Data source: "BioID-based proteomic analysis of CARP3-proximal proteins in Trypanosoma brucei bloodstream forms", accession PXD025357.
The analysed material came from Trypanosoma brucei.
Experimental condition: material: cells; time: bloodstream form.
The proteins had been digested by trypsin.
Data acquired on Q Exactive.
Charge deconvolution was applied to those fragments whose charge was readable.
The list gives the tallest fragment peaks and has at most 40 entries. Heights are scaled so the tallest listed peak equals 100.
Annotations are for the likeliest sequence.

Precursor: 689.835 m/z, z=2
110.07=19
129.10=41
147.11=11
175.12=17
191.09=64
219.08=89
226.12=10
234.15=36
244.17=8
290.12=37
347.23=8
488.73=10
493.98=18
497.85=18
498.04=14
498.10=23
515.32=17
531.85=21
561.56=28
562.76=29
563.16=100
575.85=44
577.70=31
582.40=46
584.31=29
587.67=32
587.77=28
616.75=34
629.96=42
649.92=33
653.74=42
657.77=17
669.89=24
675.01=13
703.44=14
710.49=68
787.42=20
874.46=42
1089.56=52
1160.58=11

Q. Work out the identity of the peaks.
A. {"y(1) +K": 147.11, "y(2) +S": 234.15, "y(3) +L": 347.23, "y(5) +PA": 515.32, "y(8) +SQG": 787.42, "y(9) +S": 874.46, "y(11) +SQ": 1089.56, "y(12) +A": 1160.58, "b(2) +M[+15.9949]A": 219.08, "b(3) +A": 290.12, "y(1)-18": 129.10, "b(3)-64": 226.12, "a(2)": 191.09}

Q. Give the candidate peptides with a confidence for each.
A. M[+15.9949]AASQSSQGPALSK
Match confidence: very strong

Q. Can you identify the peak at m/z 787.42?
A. The signal at m/z 787.42 corresponds to y(8), namely the last 8 residues (SQGPALSK), charge 1+.

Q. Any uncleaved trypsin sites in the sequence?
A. None present.

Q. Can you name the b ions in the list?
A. b2 and b3.

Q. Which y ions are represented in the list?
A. y1, y2, y3, y5, y8, y9, y11 and y12.